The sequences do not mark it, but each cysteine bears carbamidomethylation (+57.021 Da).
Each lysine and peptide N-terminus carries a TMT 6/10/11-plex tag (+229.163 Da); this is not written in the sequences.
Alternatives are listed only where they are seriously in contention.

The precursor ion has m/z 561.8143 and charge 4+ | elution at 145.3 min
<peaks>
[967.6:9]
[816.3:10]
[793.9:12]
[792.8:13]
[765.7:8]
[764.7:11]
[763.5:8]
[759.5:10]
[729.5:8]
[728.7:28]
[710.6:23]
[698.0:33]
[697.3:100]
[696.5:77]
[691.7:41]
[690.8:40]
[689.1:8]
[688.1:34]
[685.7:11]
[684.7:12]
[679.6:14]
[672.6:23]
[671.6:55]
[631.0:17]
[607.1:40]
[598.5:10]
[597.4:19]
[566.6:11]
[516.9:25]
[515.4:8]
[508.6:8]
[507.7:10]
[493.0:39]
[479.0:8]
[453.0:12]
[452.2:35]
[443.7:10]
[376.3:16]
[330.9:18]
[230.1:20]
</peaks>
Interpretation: VRELE[+14.0157]NEVENEQKR
Estimated probability: 0.70
Not ruled out: VRE[+14.0157]LENEVENEQKR (0.15)
Source protein: Myosin-4 (Myh4, Q5SX39); Organism: Mus musculus; Measured neutral mass: 2243.228 Da
Annotation, assuming the first:
ion	m/z
b9^2	671.6
b8^2	607.1
b13^3	690.8
b6^2	493.0
y5^2	452.2
y9^2	688.1
b10^2	728.7
y6^2	516.9
b3-NH3	597.4
y3^2	330.9
y8^2	631.0
b11^2	792.8
y7^2	566.6
y11^2	816.3
y10^2	759.5
b6-NH3	967.6
y2-NH3	515.4

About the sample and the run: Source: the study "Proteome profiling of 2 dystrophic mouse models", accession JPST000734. Sample source (organism): Mus musculus. Experimental condition: strain: C57BL/6 background; material: tibialis anterior muscle; health: mixed: healthy and Duchenne muscular dystrophy models; time: 16 weeks of age; multiplexed genotypes: wild type, mdx, mdx52 (3 mice each). The proteins were cleaved with trypsin. MS/MS on Q Exactive, fragmentation by CID. The fragment scans are low resolution (about ±0.5 m/z).